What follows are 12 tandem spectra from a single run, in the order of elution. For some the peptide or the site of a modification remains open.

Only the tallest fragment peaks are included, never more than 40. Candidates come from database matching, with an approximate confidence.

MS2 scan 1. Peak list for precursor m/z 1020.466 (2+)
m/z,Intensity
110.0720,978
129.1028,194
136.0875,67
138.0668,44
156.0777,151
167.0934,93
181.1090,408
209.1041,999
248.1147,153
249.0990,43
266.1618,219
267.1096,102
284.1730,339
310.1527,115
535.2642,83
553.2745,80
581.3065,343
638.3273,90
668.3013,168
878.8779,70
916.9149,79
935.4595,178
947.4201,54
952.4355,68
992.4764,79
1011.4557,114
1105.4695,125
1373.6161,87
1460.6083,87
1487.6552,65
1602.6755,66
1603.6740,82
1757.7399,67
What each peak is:
y2 +HK 284.1730
y5 +PAE 581.3065
y8 +PQE 935.4595
y12 1487.6552
y13 +D 1602.6755
b2 +HA 209.1041
b3 +T 310.1527
b5 +KD 553.2745
b6 +D 668.3013
b9 +NEH(cam) 1105.4695
b15^2 878.8779
b16^2 +H 947.4201
y1-18 129.1028
y2-18 266.1618
b5-18 535.2642
a2 181.1090
precursor-18^2 1011.4557
internal-EH-18 249.0990
internal-EH 267.1096
immonium H 110.0720
y13+i 1603.6740
Candidate peptides:
1. HATKDDNEH(cam)PQEPAEHK - 55%
2. HATKDDNE(cam)HPQEPAEHK - 15%

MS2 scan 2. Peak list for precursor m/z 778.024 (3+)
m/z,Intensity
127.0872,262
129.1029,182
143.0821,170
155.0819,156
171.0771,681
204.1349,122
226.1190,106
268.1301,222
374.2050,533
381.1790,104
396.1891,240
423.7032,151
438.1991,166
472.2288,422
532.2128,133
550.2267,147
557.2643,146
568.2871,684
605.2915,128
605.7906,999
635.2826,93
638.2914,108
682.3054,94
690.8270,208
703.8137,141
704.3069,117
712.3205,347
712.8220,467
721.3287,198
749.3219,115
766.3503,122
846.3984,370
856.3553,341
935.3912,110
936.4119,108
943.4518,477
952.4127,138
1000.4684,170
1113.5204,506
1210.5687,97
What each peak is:
y2 +GK 204.1349
y4 +P(ox)G 374.2050
y7 +SGS 605.2915
y10 +P(ox)GA 846.3984
y10^2 423.7032
y11 +P 943.4518
y11^2 472.2288
y12 +G 1000.4684
y13 +P(ox) 1113.5204
y13^2 557.2643
y14 +P 1210.5687
y14^2 605.7906
y16^2 +P(ox)G 690.8270
b11 952.4127
y1-18 129.1029
y16-17^2 682.3054
b11-17 935.3912
internal-GP-28 127.0872
internal-P(ox)G-28 143.0821
internal-GP 155.0819
internal-P(ox)G 171.0771
internal-PQ 226.1190
internal-P(ox)GP 268.1301
internal-P(ox)GPP(ox) 381.1790
internal-P(ox)GPQ 396.1891
internal-P(ox)GPP(ox)G 438.1991
Candidate peptides:
1. GEP(ox)GPQGNAGAP(ox)GPP(ox)GPP(ox)GASGSP(ox)GGK - 35%

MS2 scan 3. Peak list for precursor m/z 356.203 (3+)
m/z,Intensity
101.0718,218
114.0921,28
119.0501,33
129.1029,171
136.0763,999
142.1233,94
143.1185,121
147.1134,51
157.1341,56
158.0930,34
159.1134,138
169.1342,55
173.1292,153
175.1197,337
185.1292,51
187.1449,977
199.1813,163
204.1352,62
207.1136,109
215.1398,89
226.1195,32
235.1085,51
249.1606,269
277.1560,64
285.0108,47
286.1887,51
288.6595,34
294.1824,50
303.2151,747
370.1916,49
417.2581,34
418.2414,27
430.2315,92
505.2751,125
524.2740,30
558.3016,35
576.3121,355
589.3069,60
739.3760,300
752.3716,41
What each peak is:
y1 +R 175.1197
y2 +K 303.2151
y3 +N(deam) 418.2414
y4 +S 505.2751
y5 +A 576.3121
y5^2 288.6595
y6 +Y 739.3760
y6^2 370.1916
b2 +TL 215.1398
y1-17 158.0930
y2-17 286.1887
y5-18 558.3016
a2 187.1449
internal-YA-28 207.1136
internal-YA 235.1085
internal-IY-28 249.1606
internal-IY 277.1560
immonium Y 136.0763
Candidate peptides:
1. TLIYASN(deam)KR - 99%
Elemental formula: C47H79N13O15 | Bonds covered: 7 of 8

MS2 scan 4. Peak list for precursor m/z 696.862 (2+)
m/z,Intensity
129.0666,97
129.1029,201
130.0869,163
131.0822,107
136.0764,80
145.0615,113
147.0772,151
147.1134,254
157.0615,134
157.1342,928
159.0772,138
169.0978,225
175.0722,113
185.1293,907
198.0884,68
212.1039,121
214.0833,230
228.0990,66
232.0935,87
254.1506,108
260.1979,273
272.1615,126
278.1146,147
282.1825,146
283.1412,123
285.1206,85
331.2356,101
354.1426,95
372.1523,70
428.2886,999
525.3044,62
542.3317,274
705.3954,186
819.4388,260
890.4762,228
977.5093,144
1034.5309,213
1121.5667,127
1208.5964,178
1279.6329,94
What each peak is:
y1 +K 147.1134
y2 +L 260.1979
y3 +A 331.2356
y4 +P 428.2886
y5 +N 542.3317
y6 +Y 705.3954
y7 +N 819.4388
y8 +A 890.4762
y9 +S 977.5093
y10 +G 1034.5309
y11 +S 1121.5667
y12 +S 1208.5964
y13 +A 1279.6329
b2 +IA 185.1293
b3 +S 272.1615
y1-18 129.1029
y1-17 130.0869
y5-17 525.3044
b3-18 254.1506
a2 157.1342
internal-AS-28 131.0822
internal-SG 145.0615
internal-SS-28 147.0772
internal-SS-18 157.0615
internal-AS 159.0772
internal-PA 169.0978
internal-SS 175.0722
internal-NP 212.1039
internal-SSG-18 214.0833
internal-SSG 232.0935
internal-NY 278.1146
internal-PAL 282.1825
internal-NPA 283.1412
immonium Y 136.0764
Candidate peptides:
1. IASSGSANYNPALK - 99%
Elemental formula: C60H97N17O21 | Bonds covered: 13 of 13

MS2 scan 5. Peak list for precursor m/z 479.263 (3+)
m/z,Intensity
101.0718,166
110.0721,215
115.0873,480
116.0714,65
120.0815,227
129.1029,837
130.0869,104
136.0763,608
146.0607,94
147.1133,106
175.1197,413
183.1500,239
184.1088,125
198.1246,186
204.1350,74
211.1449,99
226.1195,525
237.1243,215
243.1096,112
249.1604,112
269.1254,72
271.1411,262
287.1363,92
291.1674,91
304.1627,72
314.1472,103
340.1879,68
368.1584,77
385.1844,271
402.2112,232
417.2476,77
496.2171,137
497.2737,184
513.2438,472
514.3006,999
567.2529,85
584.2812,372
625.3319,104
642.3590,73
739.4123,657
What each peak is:
y1 +R 175.1197
y2 +E 304.1627
y3 +I 417.2476
y4 +P 514.3006
y5 +Q 642.3590
y6 +P 739.4123
b2 +(cam)-VN 271.1411
b3 +N 385.1844
b4 +Q 513.2438
b5 +A 584.2812
y2-17 287.1363
y4-17 497.2737
y5-17 625.3319
b3-17 368.1584
b4-17 496.2171
b5-17 567.2529
a1 129.1029
internal-LP-28 183.1500
internal-PQ-28 198.1246
internal-LP 211.1449
internal-PQ 226.1195
internal-NQ 243.1096
internal-NQA 314.1472
internal-PIE 340.1879
immonium Q 101.0718
Candidate peptides:
1. (cam)-VNNQALPQPIER - 75%

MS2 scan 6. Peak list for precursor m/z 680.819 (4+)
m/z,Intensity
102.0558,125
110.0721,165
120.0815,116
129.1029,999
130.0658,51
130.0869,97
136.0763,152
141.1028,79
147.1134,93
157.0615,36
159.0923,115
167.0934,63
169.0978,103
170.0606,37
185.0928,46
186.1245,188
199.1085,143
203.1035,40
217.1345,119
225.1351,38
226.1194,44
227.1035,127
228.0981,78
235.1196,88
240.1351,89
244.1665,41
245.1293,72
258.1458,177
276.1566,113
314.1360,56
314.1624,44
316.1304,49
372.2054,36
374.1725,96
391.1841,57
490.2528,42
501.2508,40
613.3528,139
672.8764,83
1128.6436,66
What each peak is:
y1 +K 147.1134
y2 +E 276.1566
y3 +D 391.1841
y4 +V 490.2528
b2 +GK 186.1245
b3 +W 372.2054
b4 +E 501.2508
y1-18 129.1029
y1-17 130.0869
y2-18 258.1458
b2-17 169.0978
internal-PES 314.1360
internal-PFE 374.1725
immonium E 102.0558
immonium H 110.0721
immonium F 120.0815
immonium W 159.0923
Candidate peptides:
1. GKWEKPFEPESTTEQDFH(cam)VDEK - 10%
2. GKWEK(cam)PFEPESTTEQDFHVDEK - 5%
3. GKWEKPFEPESTTE(cam)QDFHVDEK - 5%
4. GKWEKPFEPE(cam)STTEQDFHVDEK - 5%

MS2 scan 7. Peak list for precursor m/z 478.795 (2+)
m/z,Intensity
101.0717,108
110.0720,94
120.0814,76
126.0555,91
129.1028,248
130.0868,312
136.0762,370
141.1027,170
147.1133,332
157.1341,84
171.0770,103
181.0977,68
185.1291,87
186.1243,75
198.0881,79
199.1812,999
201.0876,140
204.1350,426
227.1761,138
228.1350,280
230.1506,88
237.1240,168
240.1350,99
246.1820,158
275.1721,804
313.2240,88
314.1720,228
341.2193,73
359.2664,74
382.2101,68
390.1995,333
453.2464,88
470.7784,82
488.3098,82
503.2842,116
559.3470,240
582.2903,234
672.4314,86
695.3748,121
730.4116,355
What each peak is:
y1 +K 147.1133
y3 +D(cam)A 390.1995
y4 +L 503.2842
y7 +GGL 730.4116
b2 +II 227.1761
b4 +GG 341.2193
y1-18 129.1028
y1-17 130.0868
a2 199.1812
a4 313.2240
internal-IGG 228.1350
Candidate peptides:
1. IIGGLLD(cam)AK - 20%
2. IIGGLLDAK(cam) - 15%

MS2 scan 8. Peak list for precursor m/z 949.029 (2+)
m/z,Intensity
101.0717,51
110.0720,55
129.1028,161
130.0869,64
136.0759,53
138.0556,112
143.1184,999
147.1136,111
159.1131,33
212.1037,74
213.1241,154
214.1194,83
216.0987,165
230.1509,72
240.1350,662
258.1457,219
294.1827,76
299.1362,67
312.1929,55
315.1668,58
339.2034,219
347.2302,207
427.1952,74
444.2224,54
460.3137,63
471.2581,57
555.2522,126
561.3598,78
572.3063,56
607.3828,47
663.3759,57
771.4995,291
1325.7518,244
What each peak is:
y1 +K 147.1136
y3 +TV 347.2302
y4 +I 460.3137
y5 +T 561.3598
y7 +PL 771.4995
y12 1325.7518
y12^2 663.3759
b2 +(cam)-LS 258.1457
b4 +VN 471.2581
b5 +T 572.3063
y1-18 129.1028
y1-17 130.0869
b2-18 240.1350
b3-18 339.2034
a1 143.1184
a2 230.1509
internal-PN 212.1037
internal-VN 214.1194
internal-NT 216.0987
internal-PLT-18 294.1827
internal-PNS 299.1362
internal-PLT 312.1929
internal-VNT 315.1668
internal-NTPN 427.1952
internal-PNSQQ 555.2522
immonium Q 101.0717
Candidate peptides:
1. (cam)-LSVNTPNSQQPLTITVK - 70%

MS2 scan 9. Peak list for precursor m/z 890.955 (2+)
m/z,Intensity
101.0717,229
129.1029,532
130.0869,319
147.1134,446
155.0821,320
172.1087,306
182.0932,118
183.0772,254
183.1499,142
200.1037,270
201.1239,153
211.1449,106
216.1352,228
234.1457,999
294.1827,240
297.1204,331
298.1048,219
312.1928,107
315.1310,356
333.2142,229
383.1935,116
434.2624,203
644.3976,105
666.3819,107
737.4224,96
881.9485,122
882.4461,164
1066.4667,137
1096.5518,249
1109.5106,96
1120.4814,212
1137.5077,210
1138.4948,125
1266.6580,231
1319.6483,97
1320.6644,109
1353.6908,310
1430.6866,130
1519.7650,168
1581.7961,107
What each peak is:
y1 +K 147.1134
y2 +S 234.1457
y3 +V 333.2142
y4 +T 434.2624
y6 +PL 644.3976
y10 1096.5518
y12 +GI 1266.6580
y13 +S 1353.6908
y15 +DL 1581.7961
b2 +QA 200.1037
b3 +D 315.1310
b10 1066.4667
b11 +A 1137.5077
y1-18 129.1029
y1-17 130.0869
y2-18 216.1352
b2-18 182.0932
b2-17 183.0772
b3-18 297.1204
b3-17 298.1048
b11-17 1120.4814
b14-18 1430.6866
a1 101.0717
a2 172.1087
a11 1109.5106
precursor-18^2 881.9485
precursor-17^2 882.4461
internal-PL-28 183.1499
internal-LS 201.1239
internal-PL 211.1449
internal-PLT-18 294.1827
internal-PLT 312.1928
Candidate peptides:
1. QADLSGITEEAPLTVSK with a sodium ion in place of a proton (+21.982 Da) (unlocalised) - 90%

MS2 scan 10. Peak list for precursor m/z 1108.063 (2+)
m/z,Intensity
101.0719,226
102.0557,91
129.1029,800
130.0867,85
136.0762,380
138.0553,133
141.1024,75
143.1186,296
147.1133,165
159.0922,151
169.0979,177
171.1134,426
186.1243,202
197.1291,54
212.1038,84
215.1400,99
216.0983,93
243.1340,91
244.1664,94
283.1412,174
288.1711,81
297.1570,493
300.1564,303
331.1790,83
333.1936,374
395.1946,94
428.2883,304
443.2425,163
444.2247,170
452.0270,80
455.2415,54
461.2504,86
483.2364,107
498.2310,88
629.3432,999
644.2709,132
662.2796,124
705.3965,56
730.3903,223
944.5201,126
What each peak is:
y1 +K 147.1133
y2 +W 333.1936
y3 +Q 461.2504
y5 +PA 629.3432
y6 +T 730.3903
y8 +TL 944.5201
b2 +QS 216.0983
b10^2 498.2310
y1-18 129.1029
y1-17 130.0867
y3-18 443.2425
y3-17 444.2247
b6-17 662.2796
a1 101.0719
internal-PA-28 141.1024
internal-PA 169.0979
internal-GK 186.1243
internal-LT-18 197.1291
internal-LT 215.1400
internal-PAQ 297.1570
internal-PAQW 483.2364
immonium Y 136.0762
immonium W 159.0922
Candidate peptides:
1. QSN(deam)GKYAASSYLTLTPAQWK - 90%
Elemental formula: C100H151N25O32 | Bonds covered: 8 of 19

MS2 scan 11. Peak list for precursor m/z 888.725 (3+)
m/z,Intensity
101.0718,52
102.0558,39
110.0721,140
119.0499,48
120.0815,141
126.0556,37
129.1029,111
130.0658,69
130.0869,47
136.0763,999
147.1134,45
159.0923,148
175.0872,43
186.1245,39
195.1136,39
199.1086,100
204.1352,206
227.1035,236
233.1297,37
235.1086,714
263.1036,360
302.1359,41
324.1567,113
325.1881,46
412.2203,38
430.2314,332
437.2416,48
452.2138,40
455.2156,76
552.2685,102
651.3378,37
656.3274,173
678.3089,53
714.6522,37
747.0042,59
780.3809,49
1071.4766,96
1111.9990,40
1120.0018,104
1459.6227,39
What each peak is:
y1 +K 147.1134
y2 +G 204.1352
y4 +PE 430.2314
y6 +PE 656.3274
y12 1459.6227
y18^2 1071.4766
y19^2 +P 1120.0018
y19^3 747.0042
b2 +DF 263.1036
y1-18 129.1029
y1-17 130.0869
y2-18 186.1245
y4-18 412.2203
a2 235.1086
internal-PP 195.1136
internal-PE-28 199.1086
internal-PE 227.1035
internal-PPE 324.1567
internal-PPEI 437.2416
internal-PEID 455.2156
internal-PPEID 552.2685
internal-PPEIDV 651.3378
immonium Q 101.0718
immonium E 102.0558
immonium H 110.0721
immonium F 120.0815
immonium Y 136.0763
immonium W 159.0923
Candidate peptides:
1. DFYPPEIDVEWQSNEHPEPEGK, carrying a sodium ion in place of a proton (+21.982 Da) at an undetermined site - 40%

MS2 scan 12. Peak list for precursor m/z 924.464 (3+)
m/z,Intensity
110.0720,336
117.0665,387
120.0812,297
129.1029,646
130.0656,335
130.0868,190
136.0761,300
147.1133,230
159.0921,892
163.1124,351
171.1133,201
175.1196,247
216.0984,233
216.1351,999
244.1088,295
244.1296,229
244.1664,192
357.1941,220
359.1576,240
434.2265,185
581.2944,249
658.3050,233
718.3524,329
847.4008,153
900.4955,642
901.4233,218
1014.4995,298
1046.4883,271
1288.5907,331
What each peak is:
y1 +K 147.1133
y4 +GTE 434.2265
y5 +F 581.2944
y6 +H 718.3524
y7 +E 847.4008
y9 +AQ 1046.4883
y11 +NQ 1288.5907
b2 +(cam)-SV 244.1296
b3 +D 359.1576
b8 901.4233
b9 +I 1014.4995
y1-18 129.1029
y1-17 130.0868
y2-17^2 130.0656
a1 117.0665
a2 216.1351
internal-GL 171.1133
internal-WG 244.1088
internal-IWG 357.1941
immonium H 110.0720
immonium F 120.0812
immonium W 159.0921
Candidate peptides:
1. (cam)-SVDGKEDLIWGLLNQAQEHFGTEK - 35%

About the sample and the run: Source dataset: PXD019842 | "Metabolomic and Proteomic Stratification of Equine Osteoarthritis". Origin (species): Equus caballus. Synovial fluid treated with hyaluronidase and filtered; native or ProteoMiner-depleted; trypsin (plus Lys-C for depleted) digestion; nanoLC Q Exactive, 60, 90 or 120 min gradients. Recorded for this sample: material: synovial fluid; extract: native (no depletion). For digestion, trypsin was used. The instrument was Q Exactive.